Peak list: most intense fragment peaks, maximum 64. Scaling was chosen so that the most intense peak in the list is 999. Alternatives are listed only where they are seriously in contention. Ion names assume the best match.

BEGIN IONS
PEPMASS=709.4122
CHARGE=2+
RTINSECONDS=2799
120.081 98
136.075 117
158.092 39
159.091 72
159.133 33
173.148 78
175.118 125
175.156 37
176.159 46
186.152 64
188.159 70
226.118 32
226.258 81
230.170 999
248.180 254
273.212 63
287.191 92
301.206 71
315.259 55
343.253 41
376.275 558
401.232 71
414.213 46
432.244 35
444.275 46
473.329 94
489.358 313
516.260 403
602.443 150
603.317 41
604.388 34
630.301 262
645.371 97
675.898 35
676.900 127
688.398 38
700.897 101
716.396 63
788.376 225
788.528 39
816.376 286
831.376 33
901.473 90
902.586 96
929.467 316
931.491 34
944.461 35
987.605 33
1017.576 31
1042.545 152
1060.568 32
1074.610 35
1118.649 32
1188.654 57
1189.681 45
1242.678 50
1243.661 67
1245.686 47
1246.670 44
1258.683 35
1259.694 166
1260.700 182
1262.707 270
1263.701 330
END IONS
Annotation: 376.275 = y1 +K[TMT6plex] | 489.358 = y2 +I | 602.443 = y3 +L | 788.528 = y4 +W | 1017.576 = y6 +DN | 287.191 = b1 +[TMT6plex]-G | 401.232 = b2 +N | 516.260 = b3 +D | 630.301 = b4 +N | 816.376 = b5 +W | 929.467 = b6 +L | 1042.545 = b7 +I | 901.473 = a6 | 700.897 = parent-NH3²⁺ | 414.213 = internal NWL | 159.091 = immonium W | 230.170 = tag ion
Likeliest peptide: [TMT6plex]-GNDNWLIK[TMT6plex] [0.99]
Modifications: a TMT 6/10/11-plex tag on the N-terminus and a TMT 6/10/11-plex tag on K8; Molecular formula: C59[13C]8H106N14[15N]2O17; Calculated mass: 1416.8131 Da; Intensity explained: 51%; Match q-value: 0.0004; Source protein: Phosphatidylinositol 4-kinase type 2-alpha (PI4K2A, Q9BTU6); Residues: 310-317; Organism: Homo sapiens; Precursor neutral mass: 1416.810 Da

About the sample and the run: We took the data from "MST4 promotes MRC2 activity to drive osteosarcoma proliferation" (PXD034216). Species sampled: Homo sapiens. Conditions of this sample: strain: SaOS-2; material: osteosarcoma cells; tmt mix: MST4 overexpression and empty vector control, three replicates each. Protein digestion was performed with trypsin. Mass spectrometer: Orbitrap Fusion. Fragmentation method: HCD.